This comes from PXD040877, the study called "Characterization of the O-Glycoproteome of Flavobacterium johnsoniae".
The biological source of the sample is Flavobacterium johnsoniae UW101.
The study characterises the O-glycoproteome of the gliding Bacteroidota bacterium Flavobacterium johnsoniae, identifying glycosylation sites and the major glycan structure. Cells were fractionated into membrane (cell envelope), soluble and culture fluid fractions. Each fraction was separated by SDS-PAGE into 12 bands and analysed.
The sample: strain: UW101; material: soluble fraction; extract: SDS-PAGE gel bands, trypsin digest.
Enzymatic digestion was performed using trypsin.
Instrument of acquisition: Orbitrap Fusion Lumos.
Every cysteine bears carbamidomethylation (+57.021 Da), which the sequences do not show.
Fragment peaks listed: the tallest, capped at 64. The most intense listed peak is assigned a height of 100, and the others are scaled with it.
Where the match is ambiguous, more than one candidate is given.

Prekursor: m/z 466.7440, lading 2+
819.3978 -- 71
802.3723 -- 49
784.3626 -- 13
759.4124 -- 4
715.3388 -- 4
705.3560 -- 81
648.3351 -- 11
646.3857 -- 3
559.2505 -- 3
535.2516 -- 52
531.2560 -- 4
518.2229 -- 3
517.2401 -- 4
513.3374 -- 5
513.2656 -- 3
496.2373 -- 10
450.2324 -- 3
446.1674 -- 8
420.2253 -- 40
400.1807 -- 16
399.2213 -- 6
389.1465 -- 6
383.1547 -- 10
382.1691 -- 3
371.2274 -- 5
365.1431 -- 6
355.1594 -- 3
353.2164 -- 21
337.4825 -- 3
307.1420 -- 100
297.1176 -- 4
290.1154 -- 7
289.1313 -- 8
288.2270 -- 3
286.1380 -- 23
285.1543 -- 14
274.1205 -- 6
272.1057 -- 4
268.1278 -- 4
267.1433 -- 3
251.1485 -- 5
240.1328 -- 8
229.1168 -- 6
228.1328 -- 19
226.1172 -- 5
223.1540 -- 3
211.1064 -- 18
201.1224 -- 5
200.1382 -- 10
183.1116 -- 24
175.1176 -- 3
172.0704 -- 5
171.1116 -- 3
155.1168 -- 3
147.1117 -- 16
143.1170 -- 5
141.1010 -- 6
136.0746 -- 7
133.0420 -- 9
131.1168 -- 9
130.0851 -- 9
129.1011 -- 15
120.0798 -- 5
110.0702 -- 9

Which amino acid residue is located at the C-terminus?
Lysine, written K.

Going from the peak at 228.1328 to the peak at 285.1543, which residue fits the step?
Delta = 57.0215; match: glycine (G) (residue mass 57.0215).

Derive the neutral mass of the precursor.
M = (m/z − 1.00728) × 2 = 931.473 Da.

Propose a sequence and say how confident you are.
INGLDLCK
Est. probability: 99%

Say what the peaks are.
129.1011	y1-H2O
130.0851	y1-NH3
133.0420	imm(C(cam))
143.1170	internal GL-CO
147.1117	y1
171.1116	internal GL
172.0704	internal NG
200.1382	a2
201.1224	internal LD-CO
211.1064	b2-NH3
228.1328	b2
229.1168	internal LD
267.1433	b3-H2O
268.1278	y4++
274.1205	internal LC
285.1543	b3
286.1380	internal GLD
289.1313	y2-H2O
290.1154	y2-NH3
307.1420	y2
389.1465	internal DLC
399.2213	internal GLDL
400.1807	internal NGLD
420.2253	y3
496.2373	b5-NH3
513.2656	b5
517.2401	y4-H2O
518.2229	y4-NH3
535.2516	y4
648.3351	y5
705.3560	y6
802.3723	y7-NH3
819.3978	y7

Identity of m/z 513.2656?
The m/z 513.2656 peak is b5, meaning the first 5 residues (INGLD), charge 1+.